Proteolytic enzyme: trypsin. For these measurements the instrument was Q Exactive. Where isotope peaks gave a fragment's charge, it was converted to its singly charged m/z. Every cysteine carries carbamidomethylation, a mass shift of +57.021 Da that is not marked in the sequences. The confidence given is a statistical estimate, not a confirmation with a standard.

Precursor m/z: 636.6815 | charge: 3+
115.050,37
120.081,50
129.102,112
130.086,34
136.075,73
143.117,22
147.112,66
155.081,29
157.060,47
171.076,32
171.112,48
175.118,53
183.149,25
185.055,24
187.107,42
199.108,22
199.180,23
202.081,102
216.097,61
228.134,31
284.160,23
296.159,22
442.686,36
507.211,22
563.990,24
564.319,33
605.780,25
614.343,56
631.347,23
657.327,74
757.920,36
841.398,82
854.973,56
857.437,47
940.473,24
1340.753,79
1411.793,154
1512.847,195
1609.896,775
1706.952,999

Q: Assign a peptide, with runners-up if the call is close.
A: {"SNPPTALTLRPEGTAGAVR": 0.99}

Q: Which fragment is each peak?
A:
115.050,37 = unknown
120.081,50 = unknown
129.102,112 = unknown
130.086,34 = unknown
136.075,73 = unknown
143.117,22 = internal AV-CO
147.112,66 = unknown
155.081,29 = unknown
157.060,47 = unknown
171.076,32 = unknown
171.112,48 = internal AV
175.118,53 = y1
183.149,25 = unknown
185.055,24 = b2-NH3
187.107,42 = unknown
199.108,22 = internal PT
199.180,23 = unknown
202.081,102 = b2
216.097,61 = unknown
228.134,31 = internal GAV
284.160,23 = unknown
296.159,22 = internal PPT
442.686,36 = unknown
507.211,22 = unknown
563.990,24 = unknown
564.319,33 = unknown
605.780,25 = unknown
614.343,56 = y12²⁺
631.347,23 = y7
657.327,74 = unknown
757.920,36 = unknown
841.398,82 = unknown
854.973,56 = unknown
857.437,47 = y9
940.473,24 = unknown
1340.753,79 = y13
1411.793,154 = y14
1512.847,195 = y15
1609.896,775 = y16
1706.952,999 = y17